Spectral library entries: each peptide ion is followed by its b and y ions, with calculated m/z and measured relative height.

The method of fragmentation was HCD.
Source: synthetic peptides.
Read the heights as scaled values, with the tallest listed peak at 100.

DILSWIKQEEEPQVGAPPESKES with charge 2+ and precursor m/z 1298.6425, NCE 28
342.202 -> 5 = b(3)
429.234 -> 3 = b(4)
450.219 -> 5 = y(4)
615.314 -> 5 = b(5)
676.315 -> 5 = y(6)
728.398 -> 8 = b(6)
773.368 -> 100 = y(7)
844.405 -> 8 = y(8)
901.426 -> 18 = y(9)
934.947 -> 3 = y(17) 2+
984.551 -> 5 = b(8)
991.489 -> 5 = y(18) 2+
1000.495 -> 5 = y(10)
1084.529 -> 5 = y(19) 2+
1113.594 -> 5 = b(9)
1128.045 -> 8 = y(20) 2+
1128.553 -> 5 = y(11)
1184.587 -> 5 = y(21) 2+
1225.606 -> 21 = y(12)
1241.129 -> 5 = y(22) 2+
1242.636 -> 5 = b(10)
1246.121 -> 10 = b(22) 2+
1354.649 -> 3 = y(13)
1371.679 -> 8 = b(11)

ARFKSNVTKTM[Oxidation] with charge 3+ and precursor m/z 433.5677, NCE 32
166.053 -> 79 = y(1)
228.146 -> 37 = b(2)
267.101 -> 63 = y(2)
295.674 -> 18 = b(5) 2+
352.696 -> 9 = b(6) 2+
375.214 -> 13 = b(3)
395.196 -> 28 = y(3)
452.754 -> 9 = b(8) 2+
496.244 -> 100 = y(4)
503.309 -> 50 = b(4)
516.801 -> 30 = b(9) 2+
567.325 -> 27 = b(10) 2+
590.341 -> 35 = b(5)
595.312 -> 29 = y(5)
704.384 -> 31 = b(6)
803.452 -> 16 = b(7)
904.500 -> 9 = b(8)

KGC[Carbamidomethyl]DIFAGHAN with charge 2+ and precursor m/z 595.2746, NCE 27
133.061 -> 3 = y(1)
186.124 -> 3 = b(2)
204.098 -> 11 = y(2)
341.157 -> 9 = y(3)
346.154 -> 3 = b(3)
398.178 -> 10 = y(4)
461.181 -> 9 = b(4)
469.215 -> 10 = y(5)
493.729 -> 100 = b(9) 2+
529.248 -> 86 = b(10) 2+
574.265 -> 8 = b(5)
616.284 -> 13 = y(6)
721.334 -> 5 = b(6)
729.368 -> 6 = y(7)
792.371 -> 6 = b(7)
844.395 -> 3 = y(8)
849.392 -> 22 = b(8)
986.451 -> 8 = b(9)
1004.425 -> 2 = y(9)
1061.447 -> 10 = y(10)

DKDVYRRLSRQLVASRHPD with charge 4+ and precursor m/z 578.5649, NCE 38
134.045 -> 50 = y(1)
231.098 -> 100 = y(2)
244.129 -> 12 = b(2)
359.156 -> 7 = b(3)
368.156 -> 16 = y(3)
467.249 -> 8 = b(7) 2+
611.290 -> 10 = y(5)
618.678 -> 9 = y(15) 3+
633.339 -> 6 = y(11) 2+
645.357 -> 8 = b(10) 2+
648.701 -> 11 = b(16) 3+
651.701 -> 14 = y(16) 3+
682.327 -> 27 = y(6)
689.881 -> 12 = y(12) 2+
690.043 -> 24 = y(17) 3+
781.395 -> 13 = y(7)
894.479 -> 7 = y(8)

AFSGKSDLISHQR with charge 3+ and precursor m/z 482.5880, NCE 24
175.119 -> 2 = y(1)
219.113 -> 14 = b(2)
220.622 -> 3 = y(3) 2+
264.138 -> 8 = y(4) 2+
303.178 -> 5 = y(2)
306.145 -> 2 = b(3)
320.680 -> 4 = y(5) 2+
377.222 -> 7 = y(6) 2+
403.706 -> 1 = b(8) 2+
440.236 -> 9 = y(3)
478.251 -> 5 = y(8) 2+
527.268 -> 35 = y(4)
542.299 -> 4 = y(9) 2+
570.810 -> 15 = y(10) 2+
572.293 -> 1 = b(11) 2+
614.326 -> 100 = y(11) 2+
640.353 -> 7 = y(5)
687.860 -> 9 = y(12) 2+
693.320 -> 7 = b(7)
753.437 -> 2 = y(6)
806.404 -> 19 = b(8)
919.488 -> 3 = b(9)
955.496 -> 4 = y(8)

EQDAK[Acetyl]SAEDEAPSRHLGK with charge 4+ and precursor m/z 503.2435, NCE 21
258.108 -> 2 = b(2)
307.643 -> 14 = b(5) 2+
351.159 -> 8 = b(6) 2+
370.528 -> 3 = y(10) 3+
386.677 -> 2 = b(7) 2+
397.735 -> 6 = y(7) 2+
413.542 -> 4 = y(11) 3+
433.254 -> 7 = y(8) 2+
437.221 -> 12 = y(12) 3+
444.173 -> 4 = b(4)
451.199 -> 2 = b(8) 2+
466.232 -> 13 = y(13) 3+
497.775 -> 12 = y(9) 2+
522.934 -> 13 = y(14) 3+
546.613 -> 4 = y(15) 3+
555.289 -> 59 = y(10) 2+
584.955 -> 11 = y(16) 3+
614.278 -> 10 = b(5)
619.810 -> 100 = y(11) 2+
655.328 -> 38 = y(12) 2+
698.844 -> 68 = y(13) 2+
701.310 -> 8 = b(6)
772.347 -> 3 = b(7)
794.463 -> 2 = y(7)

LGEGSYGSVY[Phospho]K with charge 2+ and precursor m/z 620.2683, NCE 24
147.113 -> 11 = y(1)
171.113 -> 40 = b(2)
300.155 -> 35 = b(3)
357.177 -> 14 = b(4)
390.142 -> 25 = y(2)
398.667 -> 3 = y(6) 2+
442.184 -> 1 = y(7) 2+
444.209 -> 8 = b(5)
470.694 -> 3 = y(8) 2+
489.211 -> 16 = y(3)
535.216 -> 37 = y(9) 2+
563.726 -> 37 = y(10) 2+
576.243 -> 17 = y(4)
607.272 -> 10 = b(6)
633.264 -> 92 = y(5)
664.294 -> 2 = b(7)
751.326 -> 2 = b(8)
796.328 -> 65 = y(6)
850.394 -> 2 = b(9)
883.360 -> 38 = y(7)
940.381 -> 100 = y(8)
1069.424 -> 23 = y(9)
1093.424 -> 4 = b(10)
1126.445 -> 68 = y(10)

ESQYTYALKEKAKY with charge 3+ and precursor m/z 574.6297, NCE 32
182.081 -> 46 = y(1)
217.082 -> 8 = b(2)
255.158 -> 1 = y(4) 2+
310.176 -> 27 = y(2)
345.140 -> 5 = b(3)
381.213 -> 12 = y(3)
383.727 -> 11 = y(6) 2+
440.269 -> 14 = y(7) 2+
475.787 -> 37 = y(8) 2+
509.308 -> 12 = y(4)
557.319 -> 67 = y(9) 2+
607.843 -> 100 = y(10) 2+
638.351 -> 17 = y(5)
689.374 -> 84 = y(11) 2+
753.404 -> 11 = y(12) 2+
766.446 -> 20 = y(6)
770.904 -> 6 = b(13) 2+
796.920 -> 8 = y(13) 2+
879.530 -> 14 = y(7)
950.567 -> 14 = y(8)
1113.630 -> 7 = y(9)
1214.678 -> 4 = y(10)

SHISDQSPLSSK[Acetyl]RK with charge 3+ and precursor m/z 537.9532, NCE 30
147.113 -> 24 = y(1)
225.098 -> 100 = b(2)
324.195 -> 5 = y(5) 2+
334.654 -> 4 = b(6) 2+
338.182 -> 32 = b(3)
429.264 -> 50 = y(7) 2+
472.780 -> 5 = y(8) 2+
536.809 -> 15 = y(9) 2+
540.241 -> 5 = b(5)
560.352 -> 13 = y(4)
594.323 -> 16 = y(10) 2+
637.839 -> 72 = y(11) 2+
647.383 -> 53 = y(5)
668.300 -> 18 = b(6)
694.381 -> 95 = y(12) 2+
755.332 -> 32 = b(7)
760.468 -> 22 = y(6)
857.520 -> 56 = y(7)
944.552 -> 12 = y(8)

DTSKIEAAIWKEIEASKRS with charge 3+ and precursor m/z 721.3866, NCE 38
106.050 -> 19 = y(1)
217.082 -> 32 = b(2)
262.151 -> 4 = y(2)
390.246 -> 8 = y(3)
432.209 -> 7 = b(4)
460.246 -> 8 = y(8) 2+
477.278 -> 13 = y(4)
524.293 -> 25 = y(9) 2+
545.293 -> 20 = b(5)
548.315 -> 38 = y(5)
617.333 -> 27 = y(10) 2+
673.875 -> 6 = y(11) 2+
674.336 -> 9 = b(6)
677.358 -> 67 = y(6)
744.912 -> 11 = y(13) 2+
790.442 -> 66 = y(7)
809.433 -> 23 = y(14) 2+
816.410 -> 22 = b(8)
865.975 -> 19 = y(15) 2+
919.484 -> 100 = y(8)
929.494 -> 14 = b(9)
1047.579 -> 54 = y(9)
1115.573 -> 8 = b(10)
1233.659 -> 30 = y(10)

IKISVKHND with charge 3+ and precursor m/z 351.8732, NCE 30
134.045 -> 13 = y(1)
242.186 -> 18 = b(2)
248.088 -> 20 = y(2)
306.659 -> 3 = y(5) 2+
350.175 -> 24 = y(6) 2+
355.270 -> 3 = b(3)
385.147 -> 92 = y(3)
406.717 -> 32 = y(7) 2+
470.764 -> 57 = y(8) 2+
513.242 -> 33 = y(4)
612.310 -> 20 = y(5)
699.342 -> 100 = y(6)
812.426 -> 28 = y(7)

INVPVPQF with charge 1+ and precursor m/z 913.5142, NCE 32
228.134 -> 27 = b(2)
294.145 -> 7 = y(2)
327.203 -> 13 = b(3)
391.198 -> 100 = y(3)
424.255 -> 12 = b(4)
490.266 -> 2 = y(4)
523.324 -> 6 = b(5)
587.319 -> 10 = y(5)
686.387 -> 2 = y(6)

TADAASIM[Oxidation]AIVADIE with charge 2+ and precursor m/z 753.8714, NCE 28
148.060 -> 56 = y(1)
173.092 -> 18 = b(2)
261.145 -> 90 = y(2)
288.119 -> 26 = b(3)
359.156 -> 21 = b(4)
376.171 -> 16 = y(3)
430.193 -> 25 = b(5)
447.209 -> 34 = y(4)
517.225 -> 13 = b(6)
546.277 -> 40 = y(5)
630.309 -> 17 = b(7)
659.361 -> 7 = y(6)
730.398 -> 16 = y(7)
777.345 -> 25 = b(8)
848.382 -> 57 = b(9)
877.434 -> 9 = y(8)
961.466 -> 100 = b(10)
1060.534 -> 45 = b(11)
1131.571 -> 18 = b(12)
1246.598 -> 71 = b(13)